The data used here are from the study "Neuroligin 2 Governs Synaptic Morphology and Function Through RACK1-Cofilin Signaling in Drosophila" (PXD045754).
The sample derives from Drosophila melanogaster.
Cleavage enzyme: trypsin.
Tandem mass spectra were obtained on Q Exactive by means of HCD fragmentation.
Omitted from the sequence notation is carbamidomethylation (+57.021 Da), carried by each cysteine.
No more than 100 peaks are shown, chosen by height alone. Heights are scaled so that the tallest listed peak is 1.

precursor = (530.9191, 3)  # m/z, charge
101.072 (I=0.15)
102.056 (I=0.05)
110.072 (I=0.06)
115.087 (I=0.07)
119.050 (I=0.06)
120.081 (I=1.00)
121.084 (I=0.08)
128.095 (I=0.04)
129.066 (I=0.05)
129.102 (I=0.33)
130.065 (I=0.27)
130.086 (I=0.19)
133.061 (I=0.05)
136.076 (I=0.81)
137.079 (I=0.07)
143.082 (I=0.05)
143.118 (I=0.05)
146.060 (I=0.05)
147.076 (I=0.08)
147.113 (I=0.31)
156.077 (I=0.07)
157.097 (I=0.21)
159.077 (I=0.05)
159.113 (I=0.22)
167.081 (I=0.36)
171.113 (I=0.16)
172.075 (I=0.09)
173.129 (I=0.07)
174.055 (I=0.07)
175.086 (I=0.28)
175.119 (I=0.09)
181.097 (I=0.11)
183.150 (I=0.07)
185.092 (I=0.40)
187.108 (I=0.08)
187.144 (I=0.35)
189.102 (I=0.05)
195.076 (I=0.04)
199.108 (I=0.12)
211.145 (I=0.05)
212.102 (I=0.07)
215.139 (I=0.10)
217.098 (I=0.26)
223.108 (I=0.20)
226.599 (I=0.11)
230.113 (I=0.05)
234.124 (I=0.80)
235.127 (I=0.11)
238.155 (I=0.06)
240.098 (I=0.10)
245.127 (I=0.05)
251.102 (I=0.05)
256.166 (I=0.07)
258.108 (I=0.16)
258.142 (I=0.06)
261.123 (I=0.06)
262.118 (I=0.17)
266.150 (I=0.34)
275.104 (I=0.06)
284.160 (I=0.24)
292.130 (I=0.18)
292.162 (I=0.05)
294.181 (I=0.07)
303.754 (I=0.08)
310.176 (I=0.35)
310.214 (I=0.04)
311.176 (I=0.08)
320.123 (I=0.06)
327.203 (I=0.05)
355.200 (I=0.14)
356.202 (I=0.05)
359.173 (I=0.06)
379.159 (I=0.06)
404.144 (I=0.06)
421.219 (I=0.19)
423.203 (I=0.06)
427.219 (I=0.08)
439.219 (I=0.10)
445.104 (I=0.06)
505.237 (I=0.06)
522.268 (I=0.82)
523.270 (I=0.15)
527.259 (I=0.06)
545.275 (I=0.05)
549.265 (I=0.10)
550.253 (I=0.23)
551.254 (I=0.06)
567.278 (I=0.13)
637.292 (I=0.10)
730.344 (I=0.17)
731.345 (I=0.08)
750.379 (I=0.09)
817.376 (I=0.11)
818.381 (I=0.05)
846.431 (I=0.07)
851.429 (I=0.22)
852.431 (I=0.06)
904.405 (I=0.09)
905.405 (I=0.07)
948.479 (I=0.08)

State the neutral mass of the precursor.
Result 1589.735 Da; calc: (m/z − 1.00728) × 3.

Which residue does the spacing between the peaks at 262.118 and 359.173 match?
Taking the difference yields 97.055, in agreement with proline (P), residue mass 97.053.

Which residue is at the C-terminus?
Lysine, K.

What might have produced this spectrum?
NFPSVAASSYQEYK, secure, 99%

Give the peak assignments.
imm Q 101.072
imm E 102.056
imm F 120.081
imm F iso1 121.084
y(1)-18 129.102
y(1)-17 130.086
imm Y 136.076
imm Y iso1 137.079
y(2)-17^2 147.076
y(1) 147.113
internal AAS-18 212.102
internal AAS 230.113
a(2) 234.124
a(2) iso1 235.127
b(2) 262.118
internal PSV-18 266.150
internal PSV 284.160
y(2) 310.176
internal PSVA 355.200
internal PSVA iso1 356.202
b(3) 359.173
internal SYQ 379.159
y(3) 439.219
b(5)-18 527.259
b(5) 545.275
y(4)-18 549.265
y(4)-17 550.253
y(4)-17 iso1 551.254
y(4) 567.278
y(5) 730.344
y(5) iso1 731.345
y(6) 817.376
y(6) iso1 818.381
y(7) 904.405
y(7) iso1 905.405

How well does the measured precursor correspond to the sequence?
Error in ppm: -0.4 (calculated m/z 530.9193).

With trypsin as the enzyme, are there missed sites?
None present.

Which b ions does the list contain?
b2, b3 and b5.